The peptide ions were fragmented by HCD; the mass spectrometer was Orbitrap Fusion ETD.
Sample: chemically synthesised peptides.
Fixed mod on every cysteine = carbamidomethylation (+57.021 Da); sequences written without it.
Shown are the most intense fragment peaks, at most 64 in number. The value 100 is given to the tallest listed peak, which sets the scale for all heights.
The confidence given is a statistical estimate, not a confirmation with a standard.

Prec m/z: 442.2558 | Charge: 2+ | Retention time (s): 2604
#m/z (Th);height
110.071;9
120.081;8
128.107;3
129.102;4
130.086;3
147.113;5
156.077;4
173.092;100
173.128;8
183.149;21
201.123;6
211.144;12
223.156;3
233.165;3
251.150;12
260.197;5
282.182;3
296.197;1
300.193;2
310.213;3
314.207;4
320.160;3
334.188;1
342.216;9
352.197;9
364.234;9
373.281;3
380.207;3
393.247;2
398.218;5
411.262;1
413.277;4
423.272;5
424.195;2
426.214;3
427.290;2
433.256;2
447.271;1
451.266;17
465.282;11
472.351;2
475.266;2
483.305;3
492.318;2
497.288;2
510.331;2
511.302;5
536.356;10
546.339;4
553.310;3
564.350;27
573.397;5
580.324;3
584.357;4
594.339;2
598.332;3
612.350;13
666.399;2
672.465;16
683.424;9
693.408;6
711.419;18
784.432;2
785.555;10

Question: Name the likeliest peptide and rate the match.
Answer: VTLHLFPG 98%

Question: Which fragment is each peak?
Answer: 110.07 (imm H), 120.08 (imm F), 173.09 (y2), 173.13 (a2), 201.12 (b2), 223.16 (int. LH-CO), 251.15 (int. LH), 296.20 (b3-H2O), 314.21 (b3), 320.16 (y3), 334.19 (int. TLH-H2O), 352.20 (int. TLH), 364.23 (int. LHL), 398.22 (int. HLF), 423.27 (a4), 451.27 (b4), 465.28 (int. TLHL), 511.30 (int. LHLF), 536.36 (a5), 546.34 (b5-H2O), 564.35 (b5), 683.42 (a6), 693.41 (b6-H2O), 711.42 (b6), 784.43 (y7)

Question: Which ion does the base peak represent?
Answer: mz=173.092; ion=y2; description=the last 2 residues (PG), charge 1+